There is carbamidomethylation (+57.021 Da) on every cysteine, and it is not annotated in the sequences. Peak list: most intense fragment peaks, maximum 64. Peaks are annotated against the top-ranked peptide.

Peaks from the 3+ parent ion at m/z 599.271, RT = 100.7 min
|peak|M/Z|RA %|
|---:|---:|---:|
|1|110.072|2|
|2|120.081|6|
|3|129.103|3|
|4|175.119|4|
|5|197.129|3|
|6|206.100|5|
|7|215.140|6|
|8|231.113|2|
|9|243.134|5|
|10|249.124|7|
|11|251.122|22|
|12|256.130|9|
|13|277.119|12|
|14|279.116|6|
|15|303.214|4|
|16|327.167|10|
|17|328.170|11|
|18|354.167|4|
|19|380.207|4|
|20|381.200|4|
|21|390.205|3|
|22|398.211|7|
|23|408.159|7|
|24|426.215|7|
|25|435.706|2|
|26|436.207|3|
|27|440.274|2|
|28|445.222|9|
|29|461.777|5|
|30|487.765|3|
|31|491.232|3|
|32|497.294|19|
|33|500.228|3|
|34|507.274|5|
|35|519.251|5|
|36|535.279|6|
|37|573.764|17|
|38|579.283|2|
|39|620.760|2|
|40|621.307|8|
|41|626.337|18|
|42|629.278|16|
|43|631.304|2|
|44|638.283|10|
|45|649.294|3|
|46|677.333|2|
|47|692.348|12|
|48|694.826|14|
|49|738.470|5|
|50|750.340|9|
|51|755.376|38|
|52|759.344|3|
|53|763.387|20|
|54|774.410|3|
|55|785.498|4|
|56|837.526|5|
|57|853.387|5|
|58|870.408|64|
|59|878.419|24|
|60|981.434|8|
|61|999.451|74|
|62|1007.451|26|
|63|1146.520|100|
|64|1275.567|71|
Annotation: Imm-H at 110.072, Imm-F at 120.081, y1 at 175.119, int(EI-CO) at 215.140, int(EI) at 243.134, int(FE-CO) at 249.124, a2 at 251.122, int(FE) at 277.119, b2 at 279.116, y2 at 303.214, int(FEI) at 390.205, b3 at 408.159, y7^2 at 435.706, y3 at 440.274, y4 at 497.294, y8^2 at 500.228, y9^2 at 573.764, y5 at 626.337, y10-H2O^2 at 629.278, y10^2 at 638.283, y11^2 at 694.826, y12-H2O^2 at 750.340, y6 at 755.376, y12^2 at 759.344, y7-NH3 at 853.387, y7 at 870.408, y8-H2O at 981.434, y8 at 999.451, y9 at 1146.520, y10 at 1275.567
Peptide call: MFEIEFEDEEGHKR (secure)
Modifications: none; Monoisotopic mass: 1794.7883 Da; Backbone bonds with an ion: 12 of 13; Measured neutral mass: 1794.791 Da; Residues the ladder does not order: M1-F2
Further peaks fit a co-eluting peptide: HLFHPEQLISGKEDAANNFAR, charge 4, m/z 599.31; its peaks: b4 at 535.279, y5 at 621.307, y6 at 692.348, y7 at 763.387, y9 at 1007.451

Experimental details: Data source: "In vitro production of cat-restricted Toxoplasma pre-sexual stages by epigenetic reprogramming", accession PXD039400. The study's record names Homo sapiens and Toxoplasma gondii RH. Sample details: strain: RH AP2XII-1 mAID / AP2XI-2 mAID; material: infected human foreskin fibroblast cells; genotype: AP2XII-1 and AP2XI-2 conditional double knockdown (auxin-inducible degron); treatment: indole-3-acetic acid (AP2 depletion); time: 48 h; medium: DMEM with 10% fetal bovine serum. Protein cleavage by trypsin. Recorded on Q Exactive HF.